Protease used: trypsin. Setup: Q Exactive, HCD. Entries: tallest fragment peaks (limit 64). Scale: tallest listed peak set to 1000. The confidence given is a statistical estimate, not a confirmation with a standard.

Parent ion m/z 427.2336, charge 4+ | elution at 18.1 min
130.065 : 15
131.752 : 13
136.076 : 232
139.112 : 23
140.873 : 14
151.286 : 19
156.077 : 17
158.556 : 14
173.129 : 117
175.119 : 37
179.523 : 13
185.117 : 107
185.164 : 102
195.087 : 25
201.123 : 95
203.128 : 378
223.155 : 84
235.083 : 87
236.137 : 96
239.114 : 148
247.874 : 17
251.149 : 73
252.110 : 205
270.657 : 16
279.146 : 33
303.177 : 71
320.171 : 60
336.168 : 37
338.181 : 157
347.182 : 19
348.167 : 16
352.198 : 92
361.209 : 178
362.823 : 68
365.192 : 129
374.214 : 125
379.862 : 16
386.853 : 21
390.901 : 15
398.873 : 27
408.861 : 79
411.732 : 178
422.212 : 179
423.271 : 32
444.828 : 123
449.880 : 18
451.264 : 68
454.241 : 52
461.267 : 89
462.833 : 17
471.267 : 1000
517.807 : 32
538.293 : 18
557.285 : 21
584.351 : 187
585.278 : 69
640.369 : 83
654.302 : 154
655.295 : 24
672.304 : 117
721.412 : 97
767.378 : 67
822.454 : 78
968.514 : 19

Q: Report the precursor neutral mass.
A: 1704.905 Da, obtained as 4 × (m/z − 1.00728).

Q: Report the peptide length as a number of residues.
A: Residues: 16.

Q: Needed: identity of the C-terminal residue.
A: That is arginine (R).

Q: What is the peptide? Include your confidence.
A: NHLGYSLVTHIPAGAR
Match probability: 99%
Alternative assignments: none

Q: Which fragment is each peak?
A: Y immonium 136.076; int(SL-CO) 173.129; y1 175.119; int(SL) 201.123; int(HL-CO) 223.155; b2-NH3 235.083; y5++ 236.137; int(TH) 239.114; int(HL) 251.149; b2 252.110; y3 303.177; int(VTH-H2O) 320.171; int(VTH) 338.181; b3-H2O 347.182; b3-NH3 348.167; int(THI) 352.198; y7++ 361.209; b3 365.192; y4 374.214; y8++ 411.732; b4 422.212; int(LVTH) 451.264; y5-NH3 454.241; y9++ 461.267; y5 471.267; y10++ 517.807; a5 557.285; y6 584.351; b5 585.278; b6-H2O 654.302; b6 672.304; y7 721.412; b7-H2O 767.378; y8 822.454

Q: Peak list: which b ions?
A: b2, b3, b4, b5 and b6.